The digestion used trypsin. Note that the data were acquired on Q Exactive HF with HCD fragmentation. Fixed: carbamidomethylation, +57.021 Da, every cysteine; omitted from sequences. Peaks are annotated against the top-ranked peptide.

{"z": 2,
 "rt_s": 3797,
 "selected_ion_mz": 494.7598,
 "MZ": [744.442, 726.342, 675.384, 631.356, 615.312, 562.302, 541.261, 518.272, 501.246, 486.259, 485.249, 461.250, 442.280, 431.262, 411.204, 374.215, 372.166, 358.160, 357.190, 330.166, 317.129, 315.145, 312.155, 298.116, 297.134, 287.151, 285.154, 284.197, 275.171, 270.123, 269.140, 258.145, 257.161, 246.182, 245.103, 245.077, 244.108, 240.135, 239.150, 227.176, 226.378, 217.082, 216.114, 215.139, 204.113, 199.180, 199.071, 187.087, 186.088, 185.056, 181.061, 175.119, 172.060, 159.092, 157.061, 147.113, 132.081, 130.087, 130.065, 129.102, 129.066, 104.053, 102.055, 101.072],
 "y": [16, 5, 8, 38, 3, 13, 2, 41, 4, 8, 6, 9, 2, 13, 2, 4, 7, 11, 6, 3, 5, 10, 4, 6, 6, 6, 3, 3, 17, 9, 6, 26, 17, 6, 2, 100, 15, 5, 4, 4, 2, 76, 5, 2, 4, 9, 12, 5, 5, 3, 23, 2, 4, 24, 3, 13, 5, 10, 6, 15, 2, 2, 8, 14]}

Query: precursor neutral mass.
M = (m/z − 1.00728) × 2 = 987.505 Da.

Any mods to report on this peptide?
No, nothing to report.

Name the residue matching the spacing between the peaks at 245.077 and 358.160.
Delta = 113.083; match: leucine or isoleucine (L/I) (residue mass 113.084).

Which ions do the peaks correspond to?
- 101.072: imm Q
- 102.055: imm E
- 129.102: y1-H2O+
- 130.087: y1-NH3+
- 147.113: y1+
- 159.092: imm W
- 199.180: internal IL-CO
- 216.114: internal GW-CO
- 217.082: a2+
- 227.176: internal IL
- 244.108: internal GW
- 245.077: b2+
- 257.161: y2-H2O+
- 258.145: y2-NH3+
- 275.171: y2+
- 284.197: internal ILG
- 287.151: internal WQ-CO
- 315.145: internal WQ
- 330.166: a3+
- 357.190: internal LGW
- 358.160: b3+
- 372.166: internal GWQ
- 461.250: y3+
- 485.249: internal LGWQ
- 501.246: y4-NH3+
- 518.272: y4+
- 631.356: y5+
- 744.442: y6+

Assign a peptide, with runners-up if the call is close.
{"DEILGWQK": "99%"}

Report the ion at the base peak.
The identity of the m/z 245.077 peak is b2+: the first 2 residues (DE), charge 1+.

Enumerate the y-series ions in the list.
y1, y2, y3, y4, y5 and y6.

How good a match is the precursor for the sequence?
The theoretical value, m/z 494.7585, yields a relative error of +2.5 ppm.

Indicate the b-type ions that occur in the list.
b2 and b3.